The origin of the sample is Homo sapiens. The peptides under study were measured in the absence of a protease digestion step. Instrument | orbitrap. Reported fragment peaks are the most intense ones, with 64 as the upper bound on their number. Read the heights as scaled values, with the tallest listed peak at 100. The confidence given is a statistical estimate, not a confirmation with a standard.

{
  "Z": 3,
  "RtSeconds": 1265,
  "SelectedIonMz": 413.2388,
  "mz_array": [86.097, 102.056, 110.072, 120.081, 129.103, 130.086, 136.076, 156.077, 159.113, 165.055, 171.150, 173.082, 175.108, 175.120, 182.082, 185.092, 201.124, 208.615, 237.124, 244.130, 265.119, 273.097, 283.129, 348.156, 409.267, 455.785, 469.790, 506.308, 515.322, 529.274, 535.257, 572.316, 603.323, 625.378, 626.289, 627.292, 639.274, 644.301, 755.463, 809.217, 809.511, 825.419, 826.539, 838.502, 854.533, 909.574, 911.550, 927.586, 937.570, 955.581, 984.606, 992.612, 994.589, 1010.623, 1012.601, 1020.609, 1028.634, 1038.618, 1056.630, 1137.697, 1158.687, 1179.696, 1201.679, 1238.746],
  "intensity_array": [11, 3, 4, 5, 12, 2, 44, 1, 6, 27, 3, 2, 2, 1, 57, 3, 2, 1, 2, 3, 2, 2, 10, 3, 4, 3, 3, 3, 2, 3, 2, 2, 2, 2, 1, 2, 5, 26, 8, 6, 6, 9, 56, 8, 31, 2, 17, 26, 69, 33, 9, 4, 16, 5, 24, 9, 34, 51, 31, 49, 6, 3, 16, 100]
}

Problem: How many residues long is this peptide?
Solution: Residues: 11.

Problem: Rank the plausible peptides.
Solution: RRLKGSGVTTY
Certainty: 99%

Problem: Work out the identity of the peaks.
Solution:
937.570 b9-H2O
182.082 y1
826.539 a8
1038.618 b10-H2O
136.076 imm Y
1028.634 a10
955.581 b9
854.533 b8
1056.630 b10
927.586 a9
86.097 imm L/I
283.129 y2
755.463 b7
409.267 b3-NH3
244.130 int SGV
265.119 y2-H2O